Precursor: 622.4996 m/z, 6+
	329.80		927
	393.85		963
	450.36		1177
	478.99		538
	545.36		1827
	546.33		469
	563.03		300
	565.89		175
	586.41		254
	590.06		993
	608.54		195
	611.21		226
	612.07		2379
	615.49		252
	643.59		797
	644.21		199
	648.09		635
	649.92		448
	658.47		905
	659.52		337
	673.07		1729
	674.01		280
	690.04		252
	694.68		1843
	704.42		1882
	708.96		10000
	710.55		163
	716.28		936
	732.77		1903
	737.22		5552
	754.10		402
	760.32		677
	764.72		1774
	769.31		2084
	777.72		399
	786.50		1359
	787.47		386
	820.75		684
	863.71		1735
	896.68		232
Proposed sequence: [+229.1629]-MALIQLGSVEEAIQALIELHNHDLGENHHLR (probable)
Formula: C160[13C]4H266N47[15N]O49S | Calculated mass: 3728.9624 Da | Intensity explained: 27% | Bonds covered: 8 of 30 | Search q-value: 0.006 | Protein match: Polypyrimidine tract-binding protein 3 (PTBP3, O95758) | Residues: 514-544 | Taxon: Homo sapiens | Precursor neutral mass: 3728.954 Da | Residues whose order the peaks leave open: M1-L3, G7-S8, E10-I13, Q14-L16, I17-R31
Identified fragments:
- b4²⁺ or y5-H2O²⁺, 329.80
- b5²⁺, 393.85
- b6²⁺, 450.36
- b3, 545.36
- b3+i, 546.33
- y15³⁺, 612.07
- b4, 658.47
- b4+i, 659.52
- y18³⁺, 716.28
- b5, 786.50
- y22³⁺, 863.71
- y23³⁺, 896.68

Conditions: The sample was obtained from Homo sapiens. The protein sample was treated with trypsin for digestion. The fragmentation method was CID, and the measurements were made on Orbitrap Fusion Lumos. Fragment m/z values are accurate only to about 0.5.